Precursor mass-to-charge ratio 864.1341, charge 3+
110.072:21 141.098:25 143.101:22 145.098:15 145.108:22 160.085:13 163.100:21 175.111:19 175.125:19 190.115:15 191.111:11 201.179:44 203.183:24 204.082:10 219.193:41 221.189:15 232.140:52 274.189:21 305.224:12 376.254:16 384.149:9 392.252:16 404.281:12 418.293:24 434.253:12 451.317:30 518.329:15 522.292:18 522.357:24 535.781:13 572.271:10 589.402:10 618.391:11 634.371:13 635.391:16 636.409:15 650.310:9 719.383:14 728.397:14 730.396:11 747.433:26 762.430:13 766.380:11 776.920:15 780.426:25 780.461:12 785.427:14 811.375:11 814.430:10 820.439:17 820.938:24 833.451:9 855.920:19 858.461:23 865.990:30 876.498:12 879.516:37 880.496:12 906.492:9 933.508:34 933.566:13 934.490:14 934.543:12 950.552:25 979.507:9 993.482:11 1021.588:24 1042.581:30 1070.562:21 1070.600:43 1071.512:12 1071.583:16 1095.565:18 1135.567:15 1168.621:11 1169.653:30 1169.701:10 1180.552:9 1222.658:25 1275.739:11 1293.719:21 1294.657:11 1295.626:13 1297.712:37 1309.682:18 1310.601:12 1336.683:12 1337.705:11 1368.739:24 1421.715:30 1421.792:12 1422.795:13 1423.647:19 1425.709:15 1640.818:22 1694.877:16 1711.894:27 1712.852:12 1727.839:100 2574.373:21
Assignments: {"451.317": "y1 +K(+304.21)", "522.357": "y2 +A", "780.426": "y4 +EE", "879.516": "y5 +V", "950.552": "y6 +A", "1021.588": "y7 +A", "1222.658": "y9 +SN", "1293.719": "y10 +A", "392.252": "b1 +(+304.21)-S", "634.371": "b3 +LE", "876.498": "b5 +LE", "933.508": "b6 +G", "1070.562": "b7 +H", "1169.653": "b8 +V", "1297.712": "b9 +Q", "1368.739": "b10 +A", "728.397": "b11(2+) +S", "785.427": "b12(2+) +N", "820.938": "b13(2+) +A", "1711.894": "b14 +A", "762.430": "y4-H2O", "820.439": "y13-H2O(2+)", "719.383": "b11-H2O(2+)", "1694.877": "b14-NH3", "1042.581": "a7", "858.461": "precursor-NH3(3+)", "110.072": "immonium H"}
Top candidate: (+304.21)-SLELEGHVQASNAAVEEAK(+304.21)
Conf.: 99%
Modified residues: an iTRAQ 8-plex tag on the N-terminus and an iTRAQ 8-plex tag on K19
Theoretical neutral mass: 2589.3860 Da
Error: -2.1 ppm
Share of listed intensity explained: 32%
Cleavages seen: 15 of 18
Observed mass: 2589.380 Da

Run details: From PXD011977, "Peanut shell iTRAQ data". The origin of the sample is Arachis hypogaea. Recorded for this sample: run type: fraction series; material: shell; extract: high-pH reversed-phase peptide fraction; itraq channels: mixed treatment conditions. Proteolysis was carried out with trypsin. Acquisition was done on TripleTOF 5600.